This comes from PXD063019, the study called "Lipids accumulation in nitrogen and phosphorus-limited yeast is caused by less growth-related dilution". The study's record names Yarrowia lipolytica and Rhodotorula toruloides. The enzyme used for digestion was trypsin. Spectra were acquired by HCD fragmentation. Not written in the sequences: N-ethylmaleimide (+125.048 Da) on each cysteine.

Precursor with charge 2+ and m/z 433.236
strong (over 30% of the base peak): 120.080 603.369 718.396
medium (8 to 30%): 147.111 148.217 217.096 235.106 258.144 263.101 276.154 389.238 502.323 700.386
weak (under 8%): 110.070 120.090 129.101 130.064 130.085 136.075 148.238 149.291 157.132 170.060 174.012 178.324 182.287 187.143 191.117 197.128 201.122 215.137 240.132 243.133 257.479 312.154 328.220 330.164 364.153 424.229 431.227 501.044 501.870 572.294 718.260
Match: FDTLIEK (low); or FDTLLEK (low)
The sequence fits with Ile and with Leu.
Neutral mass: 864.457 Da
Assignments (top candidate):
120.080	immonium F
129.101	y1-H2O+
130.085	y1-NH3+
147.111	y1+
187.143	internal-TL-CO
197.128	internal-TL-H2O
215.137	internal-TL
235.106	a2+
243.133	internal-IE
258.144	y2-H2O+
263.101	b2+
276.154	y2+
312.154	internal-DTL-H2O
328.220	internal-TLI
330.164	internal-DTL
364.153	b3+
389.238	y3+
424.229	precursor-H2O++
502.323	y4+
603.369	y5+
700.386	y6-H2O+
718.396	y6+